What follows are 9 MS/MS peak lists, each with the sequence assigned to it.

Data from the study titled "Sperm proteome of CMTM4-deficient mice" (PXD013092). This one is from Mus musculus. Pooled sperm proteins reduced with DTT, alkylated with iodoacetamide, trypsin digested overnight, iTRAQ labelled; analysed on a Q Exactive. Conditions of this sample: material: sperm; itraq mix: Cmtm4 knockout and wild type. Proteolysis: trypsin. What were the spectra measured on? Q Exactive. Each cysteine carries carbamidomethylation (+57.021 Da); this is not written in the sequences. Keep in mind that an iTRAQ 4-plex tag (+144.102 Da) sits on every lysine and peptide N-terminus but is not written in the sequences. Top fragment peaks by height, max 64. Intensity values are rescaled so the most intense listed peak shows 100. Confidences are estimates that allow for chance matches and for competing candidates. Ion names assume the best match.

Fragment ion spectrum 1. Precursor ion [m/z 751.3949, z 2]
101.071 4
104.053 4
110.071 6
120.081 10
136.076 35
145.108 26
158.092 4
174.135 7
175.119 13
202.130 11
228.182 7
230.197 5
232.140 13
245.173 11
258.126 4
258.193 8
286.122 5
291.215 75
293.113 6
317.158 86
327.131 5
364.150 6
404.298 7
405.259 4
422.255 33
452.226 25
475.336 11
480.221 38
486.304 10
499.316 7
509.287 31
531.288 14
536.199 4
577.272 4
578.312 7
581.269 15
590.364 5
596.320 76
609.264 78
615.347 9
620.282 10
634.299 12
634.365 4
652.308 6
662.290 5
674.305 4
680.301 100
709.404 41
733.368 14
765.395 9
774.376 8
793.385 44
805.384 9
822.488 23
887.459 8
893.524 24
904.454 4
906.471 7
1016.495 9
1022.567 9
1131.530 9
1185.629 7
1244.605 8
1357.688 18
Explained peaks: y1+ +K (291.215), y2+ +M (422.255), y3+ +S (509.287), y4+ +S (596.320), y5+ +I (709.404), y6+ +L (822.488), y7+ +A (893.524), y8+ +E (1022.567), y9+ +Y (1185.629), b1+ +G (202.130), b2+ +D (317.158), b3+ +Y (480.221), b4+ +E (609.264), b5+ +A (680.301), b6+ +L (793.385), b7+ +I (906.471), y4-H2O+ (578.312), b5-H2O+ (662.290), a1+ (174.135), a3+ (452.226), a4+ (581.269), a5+ (652.308), a6+ (765.395), internal YE (293.113), internal YEA (364.150), imm. M (104.053), imm. Y (136.076), tag ion (145.108)
Assignment: GDYEALISSMK
Probability: 0.99
Mass error: +1.0 ppm
Cleavages seen: 10 of 10
Precursor neutral mass: 1500.775 Da

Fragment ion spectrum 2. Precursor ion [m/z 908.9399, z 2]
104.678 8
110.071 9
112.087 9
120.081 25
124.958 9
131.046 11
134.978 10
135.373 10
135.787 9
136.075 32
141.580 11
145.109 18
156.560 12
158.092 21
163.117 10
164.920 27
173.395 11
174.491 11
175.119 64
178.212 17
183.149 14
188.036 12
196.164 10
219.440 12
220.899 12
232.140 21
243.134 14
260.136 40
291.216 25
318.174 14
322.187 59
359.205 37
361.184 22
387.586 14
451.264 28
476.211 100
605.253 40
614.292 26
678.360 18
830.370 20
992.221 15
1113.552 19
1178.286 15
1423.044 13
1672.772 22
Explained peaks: y1+ +R (175.119), y2+ +F (322.187), y4+ +YE (614.292), y9+ (1113.552), b1+ +S (232.140), b2+ +E (361.184), b3+ +D (476.211), b4+ +E (605.253), y1-NH3+ (158.092), b7-H2O+ (830.370), internal IE (243.134), imm. R-NH3 (112.087), imm. F (120.081), imm. Y (136.075), tag ion (145.109)
Assignment: SEDEVGSLIEYEFR
Probability: 0.99
Mass error: +0.2 ppm
Cleavages seen: 8 of 13
Precursor neutral mass: 1815.865 Da

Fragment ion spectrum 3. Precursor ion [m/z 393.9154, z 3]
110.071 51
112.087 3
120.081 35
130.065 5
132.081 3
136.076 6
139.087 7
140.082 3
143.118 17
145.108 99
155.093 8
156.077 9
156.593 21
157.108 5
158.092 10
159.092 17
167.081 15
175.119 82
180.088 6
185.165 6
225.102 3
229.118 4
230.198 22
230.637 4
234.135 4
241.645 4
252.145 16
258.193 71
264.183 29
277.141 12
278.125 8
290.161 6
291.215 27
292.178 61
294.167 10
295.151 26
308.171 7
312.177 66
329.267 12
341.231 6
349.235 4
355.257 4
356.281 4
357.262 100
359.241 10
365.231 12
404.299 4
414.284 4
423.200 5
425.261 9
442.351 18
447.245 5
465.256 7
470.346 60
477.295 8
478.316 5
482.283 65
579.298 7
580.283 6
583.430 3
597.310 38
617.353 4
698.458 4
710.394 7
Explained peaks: y1+ +R (175.119), y2+ +H (312.177), y2++ (156.593), y3+ +I (425.261), y4+ +G (482.283), y4++ (241.645), y5+ +D (597.310), y6+ +L (710.394), b1+ +L (258.193), b2+ +V (357.262), b3+ +L (470.346), b4+ +L (583.430), b5+ +D (698.458), y1-H2O+ (157.108), y1-NH3+ (158.092), y2-H2O+ (294.167), y2-NH3+ (295.151), y4-NH3+ (465.256), y5-H2O+ (579.298), y5-NH3+ (580.283), a1+ (230.198), a2+ (329.267), a3+ (442.351), internal LD (229.118), internal GIH (308.171), internal DGIH (423.200), imm. H (110.071), imm. R-NH3 (112.087), tag ion (145.108)
Assignment: LVLLDGIHR
Probability: 0.99
Mass error: -1.1 ppm
Cleavages seen: 8 of 8
Precursor neutral mass: 1178.724 Da

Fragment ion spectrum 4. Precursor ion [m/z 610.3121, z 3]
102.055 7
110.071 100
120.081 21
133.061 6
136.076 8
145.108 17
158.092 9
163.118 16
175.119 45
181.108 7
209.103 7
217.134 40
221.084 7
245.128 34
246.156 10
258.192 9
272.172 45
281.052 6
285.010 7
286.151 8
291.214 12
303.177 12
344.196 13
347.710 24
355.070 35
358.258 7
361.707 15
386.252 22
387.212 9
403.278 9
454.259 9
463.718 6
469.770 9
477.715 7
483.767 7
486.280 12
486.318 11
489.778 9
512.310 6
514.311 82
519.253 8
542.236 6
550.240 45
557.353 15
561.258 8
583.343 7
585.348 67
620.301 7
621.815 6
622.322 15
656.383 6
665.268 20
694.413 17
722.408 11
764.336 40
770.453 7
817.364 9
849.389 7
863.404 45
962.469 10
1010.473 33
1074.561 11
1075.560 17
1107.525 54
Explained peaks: y1+ +R (175.119), y2+ +Q (303.177), y4+ +CS (550.240), y5+ +D (665.268), y6+ +V (764.336), y7+ +V (863.404), y8+ +F (1010.473), y9+ +P (1107.525), b1+ +L (258.192), b3+ +GA (386.252), b4+ +Q (514.311), b5+ +A (585.348), b6+ +H (722.408), b6++ (361.707), b8++ +PF (483.767), y1-NH3+ (158.092), y2-NH3+ (286.151), a3+ (358.258), a4+ (486.318), a5+ (557.353), a6+ (694.413), internal AH-CO (181.108), internal AH (209.103), internal PF-CO (217.134), internal PF (245.128), internal PFV (344.196), imm. H (110.071), imm. F (120.081), tag ion (145.108)
Assignment: LGAQAHPFVVDCSQR
Probability: 0.99
Mass error: -1.5 ppm
Cleavages seen: 12 of 14
Precursor neutral mass: 1827.914 Da

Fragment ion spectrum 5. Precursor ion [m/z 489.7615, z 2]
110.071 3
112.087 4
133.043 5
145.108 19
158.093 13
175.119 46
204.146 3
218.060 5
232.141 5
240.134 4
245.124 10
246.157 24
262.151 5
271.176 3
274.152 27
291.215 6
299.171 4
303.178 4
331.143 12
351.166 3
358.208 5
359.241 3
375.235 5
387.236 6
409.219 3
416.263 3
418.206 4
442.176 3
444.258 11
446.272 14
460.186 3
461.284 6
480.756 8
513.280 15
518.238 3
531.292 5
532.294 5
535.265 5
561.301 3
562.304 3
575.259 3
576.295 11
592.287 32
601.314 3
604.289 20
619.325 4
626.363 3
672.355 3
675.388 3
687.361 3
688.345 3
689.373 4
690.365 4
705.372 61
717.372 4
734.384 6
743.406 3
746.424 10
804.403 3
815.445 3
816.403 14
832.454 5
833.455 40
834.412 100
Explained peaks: y1+ +R (175.119), y2+ +S (262.151), y3+ +L (375.235), y4+ +C (535.265), y5+ +G (592.287), y6+ +L (705.372), b1+ +E (274.152), b2+ +L (387.236), b3+ +G (444.258), b4+ +C (604.289), b5+ +L (717.372), b6+ +S (804.403), y1-NH3+ (158.093), y2-NH3+ (245.124), y3-NH3+ (358.208), y4-NH3+ (518.238), y5-NH3+ (575.259), y6-H2O+ (687.361), y6-NH3+ (688.345), a1+ (246.157), a2+ (359.241), a3+ (416.263), a4+ (576.295), a5+ (689.373), precursor-H2O++ (480.756), internal GC (218.060), internal LGC (331.143), imm. R-NH3 (112.087), imm. C(cam) (133.043), tag ion (145.108)
Assignment: ELGCLSR
Probability: 0.99
Mass error: -0.2 ppm
Cleavages seen: 6 of 6
Precursor neutral mass: 977.508 Da

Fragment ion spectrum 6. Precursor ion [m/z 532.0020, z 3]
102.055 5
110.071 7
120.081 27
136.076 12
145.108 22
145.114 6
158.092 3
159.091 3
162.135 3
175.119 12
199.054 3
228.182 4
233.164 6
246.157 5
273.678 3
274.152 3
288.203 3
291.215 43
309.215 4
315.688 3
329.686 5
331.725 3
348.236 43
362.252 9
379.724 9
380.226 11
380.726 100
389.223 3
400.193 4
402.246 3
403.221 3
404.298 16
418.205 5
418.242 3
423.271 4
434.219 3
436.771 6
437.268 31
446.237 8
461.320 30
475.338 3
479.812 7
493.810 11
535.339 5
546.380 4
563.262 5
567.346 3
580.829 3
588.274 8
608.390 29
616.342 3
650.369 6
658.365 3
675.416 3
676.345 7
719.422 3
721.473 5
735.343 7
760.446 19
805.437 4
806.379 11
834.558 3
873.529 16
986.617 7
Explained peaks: y1+ +K (291.215), y2+ +G (348.236), y3+ +L (461.320), y4+ +F (608.390), y5+ +L (721.473), y6+ +L (834.558), b1+ +E (274.152), b2++ +K (273.678), b4+ +VD (760.446), b4++ (380.726), b5+ +L (873.529), b5++ (437.268), b6+ +L (986.617), b6++ (493.810), b7++ +F (567.346), a1+ (246.157), imm. E (102.055), imm. F (120.081), tag ion (145.108)
Assignment: EKVDLLFLGK
Probability: 0.99
Mass error: -1.6 ppm
Cleavages seen: 8 of 9
Precursor neutral mass: 1592.984 Da

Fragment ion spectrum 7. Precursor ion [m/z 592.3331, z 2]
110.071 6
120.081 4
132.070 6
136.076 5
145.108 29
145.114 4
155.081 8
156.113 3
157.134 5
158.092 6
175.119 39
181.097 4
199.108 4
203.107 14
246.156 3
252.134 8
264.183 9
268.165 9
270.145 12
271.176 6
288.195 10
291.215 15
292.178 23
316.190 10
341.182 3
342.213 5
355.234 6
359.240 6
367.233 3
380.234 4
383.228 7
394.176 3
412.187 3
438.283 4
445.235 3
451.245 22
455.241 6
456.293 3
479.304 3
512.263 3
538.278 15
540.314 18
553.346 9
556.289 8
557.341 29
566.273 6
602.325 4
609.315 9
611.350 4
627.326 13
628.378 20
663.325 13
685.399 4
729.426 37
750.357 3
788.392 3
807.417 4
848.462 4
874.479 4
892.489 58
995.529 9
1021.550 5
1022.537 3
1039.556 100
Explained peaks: y1+ +R (175.119), y3+ +AI (359.240), y5+ +PT (557.341), y6+ +A (628.378), y7+ +T (729.426), y8+ +Y (892.489), b1+ +F (292.178), b2+ +Y (455.241), b3+ +T (556.289), b4+ +A (627.326), y1-NH3+ (158.092), y2-NH3+ (271.176), y3-NH3+ (342.213), y5-NH3+ (540.314), y6-NH3+ (611.350), y8-H2O+ (874.479), b3-H2O+ (538.278), b4-H2O+ (609.315), b6-H2O+ (807.417), a1+ (264.183), internal PT-H2O (181.097), internal PT (199.108), internal TAP-H2O (252.134), internal TAP (270.145), internal APTA (341.182), internal PTAI (383.228), imm. F (120.081), imm. Y (136.076), tag ion (145.108)
Assignment: FYTAPTAIR
Probability: 0.99
Mass error: -0.2 ppm
Cleavages seen: 6 of 8
Precursor neutral mass: 1182.652 Da

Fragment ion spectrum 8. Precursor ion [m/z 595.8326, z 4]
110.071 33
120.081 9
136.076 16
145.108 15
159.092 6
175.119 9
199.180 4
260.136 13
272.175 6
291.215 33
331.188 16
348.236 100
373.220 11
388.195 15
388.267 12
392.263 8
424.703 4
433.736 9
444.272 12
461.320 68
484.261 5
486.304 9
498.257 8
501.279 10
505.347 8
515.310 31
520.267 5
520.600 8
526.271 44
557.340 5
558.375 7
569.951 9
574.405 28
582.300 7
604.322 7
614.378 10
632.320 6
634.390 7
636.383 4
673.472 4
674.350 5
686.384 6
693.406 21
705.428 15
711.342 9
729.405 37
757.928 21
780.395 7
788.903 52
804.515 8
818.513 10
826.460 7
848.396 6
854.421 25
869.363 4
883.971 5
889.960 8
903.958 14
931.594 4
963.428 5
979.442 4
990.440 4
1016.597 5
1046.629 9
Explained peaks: y1+ +K (291.215), y2+ +G (348.236), y3+ +L (461.320), y4+ +L (574.405), y5+ +V (673.472), y6+ +M (804.515), y8+ +PD (1016.597), y10++ +VR (636.383), y11++ +N (693.406), y12++ +E (757.928), y13++ +H (826.460), y14++ +D (883.971), b1+ +W (331.188), b2+ +L (444.272), b3+ +A (515.310), b4+ +V (614.378), b5+ +D (729.405), b6++ +H (433.736), b7++ +E (498.257), b12++ (788.903), b12+++ (526.271), b13++ +M (854.421), b13+++ (569.951), b14++ +V (903.958), b10-NH3++ (674.350), b12-NH3++ (780.395), imm. H (110.071), imm. W (159.092), tag ion (145.108)
Assignment: WLAVDHENVRPDMVLLGK
Probability: 0.99
Mass error: +1.5 ppm
Cleavages seen: 15 of 17
Precursor neutral mass: 2379.301 Da

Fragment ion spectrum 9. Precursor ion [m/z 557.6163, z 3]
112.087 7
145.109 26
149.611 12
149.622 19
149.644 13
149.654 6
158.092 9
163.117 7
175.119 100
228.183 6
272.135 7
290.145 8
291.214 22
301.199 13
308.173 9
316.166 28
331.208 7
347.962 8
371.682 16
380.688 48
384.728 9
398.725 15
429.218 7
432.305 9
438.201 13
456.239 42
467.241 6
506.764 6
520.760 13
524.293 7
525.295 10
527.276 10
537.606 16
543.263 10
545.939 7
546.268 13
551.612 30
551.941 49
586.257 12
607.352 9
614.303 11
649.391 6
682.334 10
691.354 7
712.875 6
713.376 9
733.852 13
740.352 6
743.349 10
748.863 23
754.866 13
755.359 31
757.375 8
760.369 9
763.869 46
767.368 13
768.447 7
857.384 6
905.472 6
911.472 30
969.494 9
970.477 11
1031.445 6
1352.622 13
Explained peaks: y1+ +R (175.119), y2+ +D (290.145), y5++ +ANR (316.166), y6+ +E (760.369), y6++ (380.688), y7++ +D (438.201), y10++ +KSE (682.334), b1+ +Y (308.173), b4++ +KSE (398.725), b5+ +D (911.472), b5++ (456.239), b6++ +E (520.760), b9++ +ANR (691.354), b10++ +D (748.863), y1-NH3+ (158.092), y2-H2O+ (272.135), y3-NH3+ (429.218), y4-NH3+ (543.263), y5-NH3+ (614.303), y6-NH3+ (743.349), y6-H2O++ (371.682), y7-H2O+ (857.384), b3-H2O+ (649.391), b10-NH3++ (740.352), precursor-H2O+++ (551.612), precursor-NH3+++ (551.941), imm. R-NH3 (112.087), tag ion (145.109)
Assignment: YKSEDEANRDR
Probability: 0.99
Mass error: +0.4 ppm
Cleavages seen: 6 of 10
Precursor neutral mass: 1669.827 Da